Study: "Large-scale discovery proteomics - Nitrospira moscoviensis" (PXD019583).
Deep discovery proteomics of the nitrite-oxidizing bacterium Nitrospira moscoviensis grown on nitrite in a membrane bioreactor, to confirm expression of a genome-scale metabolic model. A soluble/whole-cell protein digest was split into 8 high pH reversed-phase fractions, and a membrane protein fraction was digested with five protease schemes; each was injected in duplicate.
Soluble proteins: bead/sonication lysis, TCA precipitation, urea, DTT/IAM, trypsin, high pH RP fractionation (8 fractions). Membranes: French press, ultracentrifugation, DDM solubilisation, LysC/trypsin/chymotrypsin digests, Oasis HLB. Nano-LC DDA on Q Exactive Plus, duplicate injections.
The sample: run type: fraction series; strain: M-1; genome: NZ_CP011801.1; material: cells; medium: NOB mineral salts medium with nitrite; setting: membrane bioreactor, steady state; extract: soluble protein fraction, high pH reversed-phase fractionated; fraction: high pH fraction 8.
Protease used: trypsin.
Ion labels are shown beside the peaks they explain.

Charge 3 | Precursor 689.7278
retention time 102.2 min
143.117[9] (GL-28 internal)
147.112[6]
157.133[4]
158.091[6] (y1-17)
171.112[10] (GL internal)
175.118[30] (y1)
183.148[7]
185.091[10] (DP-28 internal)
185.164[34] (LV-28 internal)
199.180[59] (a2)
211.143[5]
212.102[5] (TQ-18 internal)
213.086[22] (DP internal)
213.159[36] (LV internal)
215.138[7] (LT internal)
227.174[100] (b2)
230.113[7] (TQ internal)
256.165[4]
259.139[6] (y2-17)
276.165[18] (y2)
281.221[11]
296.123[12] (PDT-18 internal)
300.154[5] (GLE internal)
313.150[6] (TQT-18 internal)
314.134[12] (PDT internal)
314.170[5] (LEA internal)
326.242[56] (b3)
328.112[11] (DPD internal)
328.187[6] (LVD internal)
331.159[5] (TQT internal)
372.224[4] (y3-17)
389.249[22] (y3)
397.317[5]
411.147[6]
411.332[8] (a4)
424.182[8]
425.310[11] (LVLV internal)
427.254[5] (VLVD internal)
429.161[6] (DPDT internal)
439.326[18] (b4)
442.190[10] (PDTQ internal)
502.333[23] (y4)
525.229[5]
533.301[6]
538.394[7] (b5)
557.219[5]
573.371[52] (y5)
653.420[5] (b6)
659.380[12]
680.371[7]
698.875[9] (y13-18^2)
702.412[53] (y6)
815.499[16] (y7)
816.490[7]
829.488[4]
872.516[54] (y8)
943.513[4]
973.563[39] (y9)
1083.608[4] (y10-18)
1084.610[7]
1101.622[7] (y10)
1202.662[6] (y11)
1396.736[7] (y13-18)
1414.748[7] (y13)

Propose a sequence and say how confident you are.
LLVLVDPDTQTGLEALLTR
Estimated probability: 0.99

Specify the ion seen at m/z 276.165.
m/z 276.165: y2, the last 2 residues (TR), charge 1+.